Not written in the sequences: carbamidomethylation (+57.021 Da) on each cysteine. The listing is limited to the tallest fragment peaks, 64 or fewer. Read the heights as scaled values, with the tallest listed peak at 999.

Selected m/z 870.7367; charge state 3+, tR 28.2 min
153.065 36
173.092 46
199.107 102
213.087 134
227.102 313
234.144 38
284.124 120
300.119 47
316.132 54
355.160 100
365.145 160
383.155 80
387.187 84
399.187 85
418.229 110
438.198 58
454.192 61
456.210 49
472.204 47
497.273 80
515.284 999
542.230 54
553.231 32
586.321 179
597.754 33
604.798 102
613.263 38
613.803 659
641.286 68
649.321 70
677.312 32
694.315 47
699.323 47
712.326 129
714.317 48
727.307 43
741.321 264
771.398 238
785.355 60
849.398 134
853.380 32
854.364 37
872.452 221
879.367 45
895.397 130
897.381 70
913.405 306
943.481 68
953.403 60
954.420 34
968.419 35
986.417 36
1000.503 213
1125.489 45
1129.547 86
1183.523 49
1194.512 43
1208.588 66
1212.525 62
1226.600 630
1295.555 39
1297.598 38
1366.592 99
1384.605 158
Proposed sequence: ATPEPAM[Oxidation]AQPDSTAPEGATGQAPPSSK
Match probability: 99%
Molecular formula: C108H172N30O43S; Monoisotopic mass: 2609.1915 Da; Cleavages seen: 18 of 26; Protein's organism: Homo sapiens; Precursor neutral mass: 2609.188 Da
Labelled peaks: 234.144 (y2), 418.229 (y4), 515.284 (y5), 586.321 (y6), 771.398 (y8), 872.452 (y9), 943.481 (y10), 1000.503 (y11), 1129.547 (y12), 1226.600 (y13), 613.803 (y13^2), 649.321 (y14^2), 849.398 (y18^2), 173.092 (b2), 399.187 (b4), 714.317 (b7), 785.355 (b8), 913.405 (b9), 1125.489 (b11), 1212.525 (b12), 1384.605 (b14), 497.273 (y5-H2O), 1208.588 (y13-H2O), 604.798 (y13-H2O^2), 895.397 (b9-H2O), 1194.512 (b12-H2O), 1295.555 (b13-H2O), 1366.592 (b14-H2O), 199.107 (int(TP)), 213.087 (int(PD)), 227.102 (int(PE)), 284.124 (int(PEG)), 300.119 (int(PDS)), 316.132 (int(PAM[Oxidation])), 355.160 (int(APEG)), 456.210 (int(PEGAT)), 472.204 (int(PDSTA)), 542.230 (int(PEPAM[Oxidation])), 613.263 (int(PEPAM[Oxidation]A))

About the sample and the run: Sample: Homo sapiens. Fragmentation technique: HCD.